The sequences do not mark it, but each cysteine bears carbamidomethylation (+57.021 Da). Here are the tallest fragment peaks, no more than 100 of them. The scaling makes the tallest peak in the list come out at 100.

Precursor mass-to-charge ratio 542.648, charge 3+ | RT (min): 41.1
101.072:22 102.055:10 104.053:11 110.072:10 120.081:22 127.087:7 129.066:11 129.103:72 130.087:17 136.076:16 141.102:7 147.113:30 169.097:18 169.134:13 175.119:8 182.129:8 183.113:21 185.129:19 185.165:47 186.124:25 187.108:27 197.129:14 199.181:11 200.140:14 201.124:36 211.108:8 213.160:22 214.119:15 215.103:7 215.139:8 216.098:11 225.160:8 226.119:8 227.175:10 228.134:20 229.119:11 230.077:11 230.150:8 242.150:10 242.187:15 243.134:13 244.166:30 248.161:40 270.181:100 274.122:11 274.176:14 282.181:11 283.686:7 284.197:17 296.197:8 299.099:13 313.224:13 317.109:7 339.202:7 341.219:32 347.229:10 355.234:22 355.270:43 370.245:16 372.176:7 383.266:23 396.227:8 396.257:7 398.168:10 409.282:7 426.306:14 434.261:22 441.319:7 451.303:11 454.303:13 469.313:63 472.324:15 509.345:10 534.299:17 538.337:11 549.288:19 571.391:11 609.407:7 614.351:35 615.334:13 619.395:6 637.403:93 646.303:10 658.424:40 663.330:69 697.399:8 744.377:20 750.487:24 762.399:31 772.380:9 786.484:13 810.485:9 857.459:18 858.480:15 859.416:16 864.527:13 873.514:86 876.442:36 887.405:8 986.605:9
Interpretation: GALKVPAINVNDSVTK
Match confidence: 99%
Elemental formula: C71H124N20O23
Calculated mass: 1624.9148 Da
Explained intensity: 38%
Bonds covered: 14 of 15
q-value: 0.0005
Order not fixed by the main ion series: G1-A2
Annotation:
m/z 147.113: y1
m/z 248.161: y2
m/z 347.229: y3
m/z 434.261: y4
m/z 549.288: y5
m/z 663.330: y6
m/z 762.399: y7
m/z 876.442: y8
m/z 129.066: b2
m/z 242.150: b3
m/z 370.245: b4
m/z 469.313: b5
m/z 283.686: b6++
m/z 637.403: b7
m/z 750.487: b8
m/z 864.527: b9
m/z 129.103: y1-H2O
m/z 130.087: y1-NH3
m/z 230.150: y2-H2O
m/z 646.303: y6-NH3
m/z 859.416: y8-NH3
m/z 451.303: b5-H2O
m/z 619.395: b7-H2O
m/z 101.072: a2
m/z 441.319: a5
m/z 609.407: a7
m/z 282.181: internal PAI
m/z 299.099: internal NDS-H2O
m/z 313.224: internal ALK
m/z 317.109: internal NDS
m/z 396.227: internal PAIN
m/z 396.257: internal KVPA
Probably mixed in: VISQSVAILR, charge 2, m/z 543.34; its peaks: y1 175.119, b2 213.160, y4 472.324, y5 571.391, b6 614.351, y6 658.424, y7 786.484, y8 873.514, y9 986.605

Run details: The sample analysed here came from Actinia fragacea. Experimental condition: extract: SDT buffer protein extract, trypsin digest. Proteins were proteolysed with trypsin. Acquisition details: instrument Q Exactive HF, fragmentation HCD.